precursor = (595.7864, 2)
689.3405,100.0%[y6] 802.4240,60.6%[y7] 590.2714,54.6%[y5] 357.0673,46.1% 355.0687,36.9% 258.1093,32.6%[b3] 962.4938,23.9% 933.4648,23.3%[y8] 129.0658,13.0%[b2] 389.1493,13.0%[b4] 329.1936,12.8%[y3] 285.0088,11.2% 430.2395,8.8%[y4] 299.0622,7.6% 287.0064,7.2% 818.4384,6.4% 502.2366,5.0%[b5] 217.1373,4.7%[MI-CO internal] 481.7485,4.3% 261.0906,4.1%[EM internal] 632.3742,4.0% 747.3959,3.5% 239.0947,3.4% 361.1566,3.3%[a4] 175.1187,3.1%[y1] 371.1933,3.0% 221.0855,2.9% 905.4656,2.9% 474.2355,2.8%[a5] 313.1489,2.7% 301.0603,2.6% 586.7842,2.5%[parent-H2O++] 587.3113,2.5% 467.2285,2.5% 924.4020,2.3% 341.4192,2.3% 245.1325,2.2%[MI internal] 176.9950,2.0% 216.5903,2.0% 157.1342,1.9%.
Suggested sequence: GAEMIVC(cam)TPGR
Est. probability: 99%
Could also be: none in contention
Mods: carbamidomethylation on C7
Molecular formula: C48H83N15O16S2
Precursor mass error: -0.1 ppm
Matched intensity: 65%
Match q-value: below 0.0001
Measured neutral mass: 1189.558 Da

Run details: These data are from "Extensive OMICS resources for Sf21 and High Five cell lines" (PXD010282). The study's record names Spodoptera frugiperda and Trichoplusia ni. Sample conditions: strain: High Five; material: cells; extract: tryptic peptides, high pH reversed-phase prefractionated; method: MaxQuant Andromeda peak list, HCD FTMS. The protein sample was treated with trypsin for digestion. Charge deconvolution was applied to those fragments whose charge was readable.